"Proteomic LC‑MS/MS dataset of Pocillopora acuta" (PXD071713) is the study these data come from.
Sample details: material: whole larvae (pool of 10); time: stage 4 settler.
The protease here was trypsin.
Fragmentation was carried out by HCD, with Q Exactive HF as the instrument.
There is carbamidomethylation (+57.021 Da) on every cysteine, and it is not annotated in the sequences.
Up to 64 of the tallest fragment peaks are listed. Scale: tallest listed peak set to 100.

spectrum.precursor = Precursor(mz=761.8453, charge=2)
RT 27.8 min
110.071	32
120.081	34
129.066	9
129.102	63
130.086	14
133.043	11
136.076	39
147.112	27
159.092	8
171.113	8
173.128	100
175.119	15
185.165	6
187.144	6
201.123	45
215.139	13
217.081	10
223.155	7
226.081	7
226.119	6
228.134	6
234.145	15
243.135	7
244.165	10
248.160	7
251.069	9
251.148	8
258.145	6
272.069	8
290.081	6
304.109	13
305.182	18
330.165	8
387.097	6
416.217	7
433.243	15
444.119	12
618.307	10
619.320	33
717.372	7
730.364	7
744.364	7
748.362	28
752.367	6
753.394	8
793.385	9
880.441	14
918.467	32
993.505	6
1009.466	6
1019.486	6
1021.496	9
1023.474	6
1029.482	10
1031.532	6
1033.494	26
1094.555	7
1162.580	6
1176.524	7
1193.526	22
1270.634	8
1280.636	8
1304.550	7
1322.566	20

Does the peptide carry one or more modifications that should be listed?
No modifications to list.

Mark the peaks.
ion	m/z
y1	147.112
y2	234.145
y3	305.182
y4	433.243
y5	619.320
y6	748.362
y8	918.467
y9	1033.494
y10	1193.526
y11	1322.566
b2	201.123
b3	330.165
y1-H2O	129.102
y1-NH3	130.086
y4-NH3	416.217
y11-H2O	1304.550
a2	173.128
GL internal	171.113
IE-CO internal	215.139
IE internal	243.135
EC-H2O internal	272.069
EC internal	290.081
imm(C(cam))	133.043
imm(W)	159.092

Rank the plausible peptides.
SIECDGLEWQASK, 0.99